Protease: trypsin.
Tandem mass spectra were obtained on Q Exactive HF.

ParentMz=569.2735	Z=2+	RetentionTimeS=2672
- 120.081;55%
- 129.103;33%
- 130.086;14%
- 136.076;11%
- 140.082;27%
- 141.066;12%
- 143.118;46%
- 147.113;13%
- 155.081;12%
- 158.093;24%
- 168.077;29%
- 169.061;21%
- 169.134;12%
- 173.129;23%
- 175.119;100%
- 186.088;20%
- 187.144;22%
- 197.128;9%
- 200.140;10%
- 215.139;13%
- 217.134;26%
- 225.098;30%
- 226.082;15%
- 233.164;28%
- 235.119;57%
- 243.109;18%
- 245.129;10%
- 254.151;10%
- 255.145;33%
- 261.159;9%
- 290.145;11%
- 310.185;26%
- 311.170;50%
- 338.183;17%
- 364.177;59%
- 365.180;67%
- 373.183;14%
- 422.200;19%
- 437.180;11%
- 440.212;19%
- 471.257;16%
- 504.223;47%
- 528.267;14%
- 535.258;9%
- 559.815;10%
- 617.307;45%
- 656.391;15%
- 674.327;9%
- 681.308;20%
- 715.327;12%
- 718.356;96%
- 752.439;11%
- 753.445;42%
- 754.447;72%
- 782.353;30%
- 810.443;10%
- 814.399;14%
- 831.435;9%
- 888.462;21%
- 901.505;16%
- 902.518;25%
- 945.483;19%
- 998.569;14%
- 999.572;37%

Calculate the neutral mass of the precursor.
1136.532 Da, calculated as (m/z − 1.00728) × 2.

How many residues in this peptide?
10 residues in total.

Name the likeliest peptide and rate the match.
1) QGGITLMM[+15.9949]DR: 0.85
2) QGGITLM[+15.9949]MDR: 0.15

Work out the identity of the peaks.
175.119: y1, 718.356: y6-CH4SO, 504.223: y4-CH4SO, 617.307: y5-CH4SO, 225.098: b3-H2O, 782.353: y6, 168.077: b2-H2O, 158.093: a2, 169.061: b2-NH3, 888.462: y8-CH4SO, 186.088: b2, 681.308: y5, 440.212: b5-NH3, 945.483: y9-CH4SO, 243.109: b3, 338.183: b4-H2O, 226.082: b3-NH3, 373.183: y3-CH4SO, 437.180: y3, 290.145: y2, 831.435: y7-CH4SO

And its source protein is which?
Ketol-acid reductoisomerase (NADP(+)) (ilvC, B4F1U6, Proteus mirabilis), residues 267 to 276.